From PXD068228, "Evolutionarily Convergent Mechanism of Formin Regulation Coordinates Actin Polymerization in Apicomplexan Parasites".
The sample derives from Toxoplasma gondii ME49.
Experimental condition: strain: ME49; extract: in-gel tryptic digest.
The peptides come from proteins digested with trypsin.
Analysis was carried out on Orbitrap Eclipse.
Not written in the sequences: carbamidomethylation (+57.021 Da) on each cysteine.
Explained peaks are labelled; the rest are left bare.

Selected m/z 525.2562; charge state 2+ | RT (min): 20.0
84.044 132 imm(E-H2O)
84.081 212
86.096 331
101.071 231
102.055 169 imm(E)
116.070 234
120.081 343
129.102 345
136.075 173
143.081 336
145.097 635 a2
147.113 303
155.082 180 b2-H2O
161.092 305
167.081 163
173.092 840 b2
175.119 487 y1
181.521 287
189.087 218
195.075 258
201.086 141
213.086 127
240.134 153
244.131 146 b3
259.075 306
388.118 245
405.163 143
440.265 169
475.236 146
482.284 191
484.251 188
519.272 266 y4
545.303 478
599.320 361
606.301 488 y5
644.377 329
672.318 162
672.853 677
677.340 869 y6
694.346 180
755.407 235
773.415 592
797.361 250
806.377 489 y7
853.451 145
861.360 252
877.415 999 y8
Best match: TAAEASSWAR
Reliability: 99%
Mods: none | Molecular formula: C44H68N14O16 | Precursor mass error: +3.9 ppm | Backbone bonds with an ion: 6 of 9 | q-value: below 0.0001 | Protein's organism: Toxoplasma gondii | Measured neutral mass: 1048.498 Da | Stretches of unproven order: T1-A2, S7-A9